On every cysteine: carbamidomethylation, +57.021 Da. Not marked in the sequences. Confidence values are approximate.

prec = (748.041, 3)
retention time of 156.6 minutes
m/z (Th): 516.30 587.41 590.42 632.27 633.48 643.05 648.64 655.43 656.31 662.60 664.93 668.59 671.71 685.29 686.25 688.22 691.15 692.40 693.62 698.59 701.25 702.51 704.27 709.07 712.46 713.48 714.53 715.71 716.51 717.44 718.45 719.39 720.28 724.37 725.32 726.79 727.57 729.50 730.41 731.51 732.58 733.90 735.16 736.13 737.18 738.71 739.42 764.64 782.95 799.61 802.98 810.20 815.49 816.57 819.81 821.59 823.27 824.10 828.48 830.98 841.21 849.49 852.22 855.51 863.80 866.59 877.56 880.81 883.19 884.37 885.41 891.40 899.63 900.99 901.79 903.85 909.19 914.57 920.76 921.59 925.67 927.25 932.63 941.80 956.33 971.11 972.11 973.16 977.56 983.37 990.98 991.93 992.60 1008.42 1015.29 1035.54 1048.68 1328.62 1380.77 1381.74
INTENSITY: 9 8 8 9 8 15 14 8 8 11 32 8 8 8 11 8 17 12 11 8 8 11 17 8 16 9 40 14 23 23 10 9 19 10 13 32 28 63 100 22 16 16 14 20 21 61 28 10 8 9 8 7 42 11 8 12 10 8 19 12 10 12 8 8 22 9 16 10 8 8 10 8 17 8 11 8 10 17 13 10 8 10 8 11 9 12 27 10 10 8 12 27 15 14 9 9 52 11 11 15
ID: IIGSESDFFSNMVVEAANAIK, probability 0.90
Chemical formula: C99H156N24O33S | Monoisotopic mass: 2241.0987 Da | Matched intensity: 22% | Backbone bonds with an ion: 10 of 20 | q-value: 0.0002 | Measured neutral mass: 2241.101 Da
Explained peaks: 1048.68 -> b20²⁺; 815.49 -> y8; 714.53 -> b13²⁺; 664.93 -> b12²⁺; 991.93 -> b19²⁺; 716.51 -> y7; 828.48 -> y15²⁺ or b15²⁺; 914.57 -> y9; 899.63 -> b17²⁺; 1008.42 -> y19²⁺; 849.49 -> b8; 1328.62 -> b12; 816.57 -> y8 isotope; 702.51 -> b7; 516.30 -> y5; 590.42 -> b11-H2O²⁺

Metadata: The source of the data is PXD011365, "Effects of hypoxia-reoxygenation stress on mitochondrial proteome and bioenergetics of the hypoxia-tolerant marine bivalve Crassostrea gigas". The sample under study is from Magallana gigas. Sample details: material: gill mitochondria; extract: phosphoprotein-enriched mitochondrial proteins. The protein sample was treated with trypsin for digestion. Ions fragmented via CID. Fragment masses are of low resolution, good to about 0.5 m/z.